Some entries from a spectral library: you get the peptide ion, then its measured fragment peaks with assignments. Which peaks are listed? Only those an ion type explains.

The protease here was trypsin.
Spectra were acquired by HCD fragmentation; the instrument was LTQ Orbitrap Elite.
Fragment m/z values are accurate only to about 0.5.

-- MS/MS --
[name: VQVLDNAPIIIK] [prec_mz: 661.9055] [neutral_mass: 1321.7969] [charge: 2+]
peak_mz	height	Annotation
129.09	54	y1-H2O
147.05	102	y1
200.14	89	a2
211.14	294	b2-NH3
228.14	999	b2
260.18	74	y2
327.22	294	b3
373.29	100	y3
583.43	280	y5
584.47	58	y5 13C
603.53	83	y11-H2O²⁺
654.51	82	y6
723.44	53	b7-NH3
768.52	110	y7
769.48	52	y7 13C
883.57	332	y8
884.60	129	y8 13C
996.69	390	y9
997.66	166	y9 13C
1095.74	418	y10
1096.71	267	y10 13C
ID confidence: 99%

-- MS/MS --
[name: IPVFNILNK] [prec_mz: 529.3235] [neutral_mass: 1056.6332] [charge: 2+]
peak_mz	height	Annotation
120.06	33	immonium F
129.12	86	y1-H2O
147.14	51	y1
183.16	57	a2
211.11	78	b2
261.14	76	y2
374.31	51	y3
472.96	999	y8²⁺
520.43	32	precursor-H2O²⁺
571.33	54	b5
601.45	55	y5
684.42	33	b6
748.51	279	y6
749.49	73	y6 13C
847.56	170	y7
848.56	62	y7 13C
944.60	129	y8
945.61	76	y8 13C
ID confidence: 99%